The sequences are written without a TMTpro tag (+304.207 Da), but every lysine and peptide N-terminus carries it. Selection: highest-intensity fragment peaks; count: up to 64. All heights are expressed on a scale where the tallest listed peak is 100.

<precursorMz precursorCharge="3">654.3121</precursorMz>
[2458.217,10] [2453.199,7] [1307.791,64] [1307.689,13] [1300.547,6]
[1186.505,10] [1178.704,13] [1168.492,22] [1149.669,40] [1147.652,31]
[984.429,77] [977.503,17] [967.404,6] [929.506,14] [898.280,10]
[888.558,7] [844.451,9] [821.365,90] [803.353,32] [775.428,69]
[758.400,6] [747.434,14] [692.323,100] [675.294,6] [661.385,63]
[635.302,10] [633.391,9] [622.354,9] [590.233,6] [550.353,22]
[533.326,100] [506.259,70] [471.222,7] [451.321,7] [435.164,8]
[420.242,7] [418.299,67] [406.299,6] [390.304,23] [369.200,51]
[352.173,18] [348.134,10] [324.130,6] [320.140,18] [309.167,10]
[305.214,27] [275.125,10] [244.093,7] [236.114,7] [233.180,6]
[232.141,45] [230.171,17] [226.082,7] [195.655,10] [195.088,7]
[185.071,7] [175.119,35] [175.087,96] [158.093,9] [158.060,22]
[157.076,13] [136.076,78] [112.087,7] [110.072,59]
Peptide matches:
- IDQNW[Oxidation]YEGEHHGR - 90%
Formula: C79[13C]7H122N24[15N]2O27
Calculated mass: 1959.9148 Da
Intensity explained: 69%
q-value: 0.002
Peak labels: H immonium = 110.072, R-NH3 immonium = 112.087, Y immonium = 136.076, y1-NH3 = 158.093, y1 = 175.119, internal HG = 195.088, y2 = 232.141, internal DQ = 244.093, internal HH = 275.125, tag ion = 305.214, internal GEH = 324.130, y3-NH3 = 352.173, y3 = 369.200, a1 = 390.304, b1 = 418.299, y4 = 506.259, b2 = 533.326, a3 = 633.391, y5 = 635.302, b3 = 661.385, y6-NH3 = 675.294, y6 = 692.323, a4 = 747.434, b4-NH3 = 758.400, b4 = 775.428, y7-H2O = 803.353, y7 = 821.365, y8-NH3 = 967.404, b5 = 977.503, y8 = 984.429, y9-H2O = 1168.492, y9 = 1186.505, y10 = 1300.547

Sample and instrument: The specimen is from Homo sapiens. The digest was prepared with trypsin. Spectra were acquired on Q Exactive HF-X. Fragments with a clear isotope pattern were recalculated as singly charged ions.